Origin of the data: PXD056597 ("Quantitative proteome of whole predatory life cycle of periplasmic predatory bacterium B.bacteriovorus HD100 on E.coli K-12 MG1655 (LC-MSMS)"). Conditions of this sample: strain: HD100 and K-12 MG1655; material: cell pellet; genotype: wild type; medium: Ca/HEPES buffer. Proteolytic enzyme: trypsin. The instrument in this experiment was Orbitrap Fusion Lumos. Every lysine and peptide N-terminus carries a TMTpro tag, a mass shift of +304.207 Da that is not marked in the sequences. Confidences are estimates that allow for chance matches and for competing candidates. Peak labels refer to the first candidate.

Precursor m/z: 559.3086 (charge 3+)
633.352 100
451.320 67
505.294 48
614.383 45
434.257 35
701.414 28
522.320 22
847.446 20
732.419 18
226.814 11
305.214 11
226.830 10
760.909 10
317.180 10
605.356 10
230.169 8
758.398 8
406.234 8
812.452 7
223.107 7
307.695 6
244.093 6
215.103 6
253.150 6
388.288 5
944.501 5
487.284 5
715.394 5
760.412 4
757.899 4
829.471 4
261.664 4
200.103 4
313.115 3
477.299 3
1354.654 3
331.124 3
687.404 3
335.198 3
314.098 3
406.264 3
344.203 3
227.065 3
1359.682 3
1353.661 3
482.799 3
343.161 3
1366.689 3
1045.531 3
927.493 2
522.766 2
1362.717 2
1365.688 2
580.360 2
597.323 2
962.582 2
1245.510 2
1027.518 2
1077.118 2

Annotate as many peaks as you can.
y1 +K at 451.320; y2 +Y at 614.383; y2 2+ at 307.695; y3 +S at 701.414; y4 +Q at 829.471; y5 +D at 944.501; b1 +E at 434.257; b2 +A at 505.294; b3 +Q at 633.352; b4 +V at 732.419; b5 +D at 847.446; y4-NH3 at 812.452; y4-H2O 2+ at 406.234; b2-H2O at 487.284; b4-NH3 at 715.394; a1 at 406.264; a2 at 477.299; a3 at 605.356; int. AQ at 200.103; int. VD at 215.103; int. DQ at 244.093; int. DQS-H2O at 313.115; int. DQS at 331.124; int. QVD at 343.161; tag ion at 305.214

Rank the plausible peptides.
* EAQVDQSYK, 99%

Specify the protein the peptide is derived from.
2-nitropropane dioxygenase (Bd2156, Q6ML62), residues 206 to 214.